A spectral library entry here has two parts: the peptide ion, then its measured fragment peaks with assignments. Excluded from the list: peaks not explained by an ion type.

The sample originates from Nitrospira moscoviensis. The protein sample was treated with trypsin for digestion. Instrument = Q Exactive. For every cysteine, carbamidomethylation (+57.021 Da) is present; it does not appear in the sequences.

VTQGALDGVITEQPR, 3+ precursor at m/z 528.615
158.091 [11] y1-NH3
173.127 [12] a2
175.118 [44] y1
183.112 [18] b2-H2O
201.123 [35] b2
255.144 [22] y2-NH3
272.123 [8] internal-DGV
272.170 [15] y2
311.171 [8] b3-H2O
371.229 [15] internal-GVIT
400.228 [30] y3
457.240 [7] b5
630.317 [100] y5
743.399 [39] y6
Reliability: high

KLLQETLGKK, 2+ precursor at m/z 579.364
84.081 [76] imm K-NH3
86.097 [16] imm L/I
101.071 [8] imm Q
101.108 [8] a1
129.102 [100] y1-H2O
130.086 [9] y1-NH3
147.112 [18] y1
242.184 [5] b2
332.229 [7] y3
337.256 [4] b3-H2O
355.268 [6] b3
445.314 [5] y4
546.357 [7] y5
803.453 [9] y7
916.541 [18] y8
1029.610 [12] y9
Reliability: high